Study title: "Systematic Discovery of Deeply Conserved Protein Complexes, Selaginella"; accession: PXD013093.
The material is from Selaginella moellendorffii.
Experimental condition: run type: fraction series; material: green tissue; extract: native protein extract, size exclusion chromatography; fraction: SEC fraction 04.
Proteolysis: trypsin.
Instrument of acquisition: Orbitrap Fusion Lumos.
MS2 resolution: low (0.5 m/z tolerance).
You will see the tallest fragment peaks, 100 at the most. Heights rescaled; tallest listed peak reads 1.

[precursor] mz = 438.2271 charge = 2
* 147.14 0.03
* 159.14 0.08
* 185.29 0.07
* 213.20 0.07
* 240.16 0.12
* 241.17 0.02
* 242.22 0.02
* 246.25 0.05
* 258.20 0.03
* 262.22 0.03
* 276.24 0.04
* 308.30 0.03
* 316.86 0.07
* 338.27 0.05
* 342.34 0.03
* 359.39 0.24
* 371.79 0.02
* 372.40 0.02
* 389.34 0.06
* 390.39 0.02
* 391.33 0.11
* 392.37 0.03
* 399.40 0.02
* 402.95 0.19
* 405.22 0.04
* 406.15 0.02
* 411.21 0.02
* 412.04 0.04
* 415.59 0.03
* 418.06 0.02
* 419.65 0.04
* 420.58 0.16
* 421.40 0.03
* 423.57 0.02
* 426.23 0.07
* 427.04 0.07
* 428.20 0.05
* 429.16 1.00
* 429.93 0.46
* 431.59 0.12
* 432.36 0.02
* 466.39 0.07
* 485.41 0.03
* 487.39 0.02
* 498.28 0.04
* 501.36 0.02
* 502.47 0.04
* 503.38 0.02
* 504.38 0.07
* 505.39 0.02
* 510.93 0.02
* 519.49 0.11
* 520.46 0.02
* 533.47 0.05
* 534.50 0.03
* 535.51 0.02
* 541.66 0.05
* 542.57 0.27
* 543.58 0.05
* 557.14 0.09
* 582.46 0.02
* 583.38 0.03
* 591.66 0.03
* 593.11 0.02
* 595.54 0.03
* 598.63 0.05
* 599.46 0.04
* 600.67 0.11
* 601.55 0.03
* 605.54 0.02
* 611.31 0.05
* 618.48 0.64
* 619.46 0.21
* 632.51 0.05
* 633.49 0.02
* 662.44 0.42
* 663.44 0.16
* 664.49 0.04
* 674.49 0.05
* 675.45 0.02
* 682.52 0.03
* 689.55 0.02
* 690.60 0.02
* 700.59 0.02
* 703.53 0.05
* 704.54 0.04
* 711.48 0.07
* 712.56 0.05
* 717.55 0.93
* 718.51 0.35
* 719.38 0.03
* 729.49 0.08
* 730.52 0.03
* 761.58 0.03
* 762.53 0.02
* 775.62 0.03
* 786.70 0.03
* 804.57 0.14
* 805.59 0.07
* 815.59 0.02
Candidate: ASVNDLEK
Probability: 0.99
Not ruled out: -
Mods: none
Chemical formula: C36H62N10O15
Explained intensity: 50%
Bonds covered: 7 of 7
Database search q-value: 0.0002
Protein: Uncharacterized protein (SELMODRAFT_425597, D8STM0)
Residues: 294-301
Protein's organism: Selaginella moellendorffii
Precursor neutral mass: 874.440 Da
Assignments: 429.16 precursor-H2O^2, 717.55 y6, 618.48 y5, 718.51 y6 13C, 359.39 y6^2, 619.46 y5 13C, 402.95 y7^2, 804.57 y7, 240.16 b3-H2O, 159.14 b2, 729.49 b7, 805.59 y7 13C, 504.38 y4, 711.48 b7-H2O, 389.34 y3, 276.24 y2, 583.38 b6-NH3, 730.52 b7 13C, 505.39 y4 13C, 390.39 y3 13C, 582.46 b6-H2O